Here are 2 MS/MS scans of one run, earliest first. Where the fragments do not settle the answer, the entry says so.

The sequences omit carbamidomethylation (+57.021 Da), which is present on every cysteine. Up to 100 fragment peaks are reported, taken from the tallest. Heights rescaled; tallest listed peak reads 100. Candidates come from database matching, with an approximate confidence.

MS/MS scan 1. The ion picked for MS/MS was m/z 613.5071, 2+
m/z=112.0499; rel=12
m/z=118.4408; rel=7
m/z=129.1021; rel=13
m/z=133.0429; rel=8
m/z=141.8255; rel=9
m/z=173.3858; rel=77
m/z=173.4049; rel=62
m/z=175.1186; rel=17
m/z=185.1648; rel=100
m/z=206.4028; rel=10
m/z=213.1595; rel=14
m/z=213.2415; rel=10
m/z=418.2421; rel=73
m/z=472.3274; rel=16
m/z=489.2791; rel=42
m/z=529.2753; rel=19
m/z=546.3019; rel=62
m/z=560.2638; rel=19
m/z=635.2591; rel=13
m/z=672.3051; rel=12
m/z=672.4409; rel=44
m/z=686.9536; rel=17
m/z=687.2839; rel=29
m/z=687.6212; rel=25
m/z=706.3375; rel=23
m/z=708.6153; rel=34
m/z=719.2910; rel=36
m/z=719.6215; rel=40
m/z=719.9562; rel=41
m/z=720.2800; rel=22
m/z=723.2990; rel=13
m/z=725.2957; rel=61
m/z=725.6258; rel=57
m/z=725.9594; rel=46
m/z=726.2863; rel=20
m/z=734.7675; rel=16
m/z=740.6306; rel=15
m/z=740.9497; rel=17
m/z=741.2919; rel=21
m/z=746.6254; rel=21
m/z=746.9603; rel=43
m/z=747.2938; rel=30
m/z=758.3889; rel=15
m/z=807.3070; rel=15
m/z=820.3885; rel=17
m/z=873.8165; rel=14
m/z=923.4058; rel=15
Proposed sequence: unidentified

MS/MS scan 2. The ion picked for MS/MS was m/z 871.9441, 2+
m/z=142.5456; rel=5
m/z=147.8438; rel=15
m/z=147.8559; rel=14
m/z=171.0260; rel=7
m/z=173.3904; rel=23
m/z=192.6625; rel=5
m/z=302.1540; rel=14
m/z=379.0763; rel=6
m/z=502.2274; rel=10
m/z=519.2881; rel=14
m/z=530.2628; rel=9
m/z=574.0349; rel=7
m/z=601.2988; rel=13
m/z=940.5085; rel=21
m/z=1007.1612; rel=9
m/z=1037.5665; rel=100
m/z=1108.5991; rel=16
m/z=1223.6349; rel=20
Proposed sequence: no confident match

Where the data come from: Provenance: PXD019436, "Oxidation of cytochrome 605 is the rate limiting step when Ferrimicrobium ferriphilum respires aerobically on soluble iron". The sample was taken from Ferrimicrobium acidiphilum DSM 19497. Conditions of this sample: run type: fraction series; strain: DSM 19497; material: cells; fraction: basic reverse phase fraction 08. The sample was digested using trypsin. Run on Orbitrap Fusion, fragmented with HCD.